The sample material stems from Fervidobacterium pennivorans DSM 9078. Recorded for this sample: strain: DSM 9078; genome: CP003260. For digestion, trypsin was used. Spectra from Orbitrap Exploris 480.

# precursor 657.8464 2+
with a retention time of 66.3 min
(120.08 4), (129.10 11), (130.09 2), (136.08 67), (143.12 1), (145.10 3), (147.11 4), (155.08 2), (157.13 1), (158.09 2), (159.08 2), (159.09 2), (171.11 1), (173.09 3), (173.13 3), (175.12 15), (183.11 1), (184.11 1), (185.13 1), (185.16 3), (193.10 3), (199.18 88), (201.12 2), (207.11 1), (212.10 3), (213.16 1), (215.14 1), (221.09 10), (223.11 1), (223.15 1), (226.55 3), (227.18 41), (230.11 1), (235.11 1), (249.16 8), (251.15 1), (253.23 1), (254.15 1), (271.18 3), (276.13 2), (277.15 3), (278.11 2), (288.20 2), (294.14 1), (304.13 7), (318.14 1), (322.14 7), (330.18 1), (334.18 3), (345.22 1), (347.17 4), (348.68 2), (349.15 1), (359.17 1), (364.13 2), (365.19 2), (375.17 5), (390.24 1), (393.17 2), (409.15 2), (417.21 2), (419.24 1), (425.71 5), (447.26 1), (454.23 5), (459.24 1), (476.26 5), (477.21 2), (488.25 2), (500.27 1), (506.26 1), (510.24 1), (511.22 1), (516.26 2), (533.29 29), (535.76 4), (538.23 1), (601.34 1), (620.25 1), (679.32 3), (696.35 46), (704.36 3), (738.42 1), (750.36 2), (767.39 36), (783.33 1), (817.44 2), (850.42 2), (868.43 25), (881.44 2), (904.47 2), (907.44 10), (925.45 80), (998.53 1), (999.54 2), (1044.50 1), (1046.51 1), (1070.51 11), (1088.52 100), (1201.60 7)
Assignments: immonium Y at 136.08 | internal-TA-CO at 145.10 | internal-TA-H2O at 155.08 | y1-NH3 at 158.09 | internal-GT at 159.08 | internal-TA at 173.09 | y1 at 175.12 | internal-YG-CO at 193.10 | a2 at 199.18 | internal-AY-CO at 207.11 | internal-GTA-H2O at 212.10 | internal-YG at 221.09 | b2 at 227.18 | internal-GTA at 230.11 | internal-AY at 235.11 | internal-LY-CO at 249.16 | y2-NH3 at 271.18 | internal-LY at 277.15 | internal-YGG at 278.11 | y2 at 288.20 | internal-YGT-H2O at 304.13 | internal-YGT at 322.14 | internal-LYG at 334.18 | y6++ at 348.68 | internal-AYGG at 349.15 | internal-GGMI at 359.17 | b3 at 390.24 | internal-YGTA at 393.17 | internal-YGGM at 409.15 | y3 at 419.24 | y8-H2O++ at 425.71 | b4 at 447.26 | y9-H2O++ at 454.23 | y4-NH3 at 459.24 | y4 at 476.26 | y5-NH3 at 516.26 | y5 at 533.29 | y10-H2O++ at 535.76 | b6-H2O at 601.34 | y6-NH3 at 679.32 | y6 at 696.35 | y7-NH3 at 750.36 | y7 at 767.39 | y8-H2O at 850.42 | y8 at 868.43 | y9-H2O at 907.44 | y9 at 925.45 | y10-H2O at 1070.51 | y10 at 1088.52 | y11 at 1201.60
Call: LLYGTAYGGMIR
Match confidence: 0.99
Chemical formula: C60H95N15O16S
Calculated mass: 1313.6802 Da
Error: -1.5 ppm
Explained intensity: 87%
Bond coverage: 11 of 11
Species: Fervidobacterium pennivorans
Neutral mass: 1313.678 Da
Order taken from the database: none